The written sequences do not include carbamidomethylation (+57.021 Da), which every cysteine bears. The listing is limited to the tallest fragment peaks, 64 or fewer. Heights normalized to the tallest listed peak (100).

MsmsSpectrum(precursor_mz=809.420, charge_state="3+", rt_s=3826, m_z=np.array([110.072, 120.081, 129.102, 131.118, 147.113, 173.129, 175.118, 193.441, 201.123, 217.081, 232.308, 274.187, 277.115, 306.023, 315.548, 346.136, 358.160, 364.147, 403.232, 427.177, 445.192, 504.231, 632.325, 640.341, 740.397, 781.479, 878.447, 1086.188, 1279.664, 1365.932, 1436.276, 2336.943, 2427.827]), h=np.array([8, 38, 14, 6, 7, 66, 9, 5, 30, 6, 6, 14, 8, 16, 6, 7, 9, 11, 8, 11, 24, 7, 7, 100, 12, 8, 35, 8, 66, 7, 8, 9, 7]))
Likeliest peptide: SLEDLIFESLPENASHKLEVR, fairly confident
Mods: none
Elemental formula: C107H172N28O36
Theoretical neutral mass: 2425.2489 Da
Bond coverage: 8 of 20
Protein match: Arginyl-tRNA--protein transferase 1 (ATE1, O95260)
Position in protein: 253-273
Neutral mass: 2425.238 Da
Residues whose order the peaks leave open: S1-L2, E3-D4, F7-E8, S9-L10, P11-L18
Assignments: 110.072 -> H immonium, 120.081 -> F immonium, 173.129 -> a2+, 175.118 -> y1+, 201.123 -> b2+, 217.081 -> internal-ES, 274.187 -> y2+, 346.136 -> internal-FES-H2O, 358.160 -> internal-LED, 364.147 -> internal-FES, 403.232 -> y3+, 427.177 -> b4-H2O+, 445.192 -> b4+, 640.341 -> y11++, 740.397 -> y13++, 878.447 -> y15++, 1279.664 -> y11+

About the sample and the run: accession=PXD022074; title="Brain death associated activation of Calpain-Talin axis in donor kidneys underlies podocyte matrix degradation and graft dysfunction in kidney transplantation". The sample material stems from Homo sapiens. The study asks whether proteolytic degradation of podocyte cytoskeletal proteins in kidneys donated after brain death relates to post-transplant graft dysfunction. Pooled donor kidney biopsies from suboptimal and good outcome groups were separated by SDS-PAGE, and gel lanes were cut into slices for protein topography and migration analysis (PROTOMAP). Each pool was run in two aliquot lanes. Sample details: run type: fraction series; material: kidney cortex biopsy, pooled; fraction: gel slice 12. Proteins were cut into peptides with trypsin. Instrument | Q Exactive HF.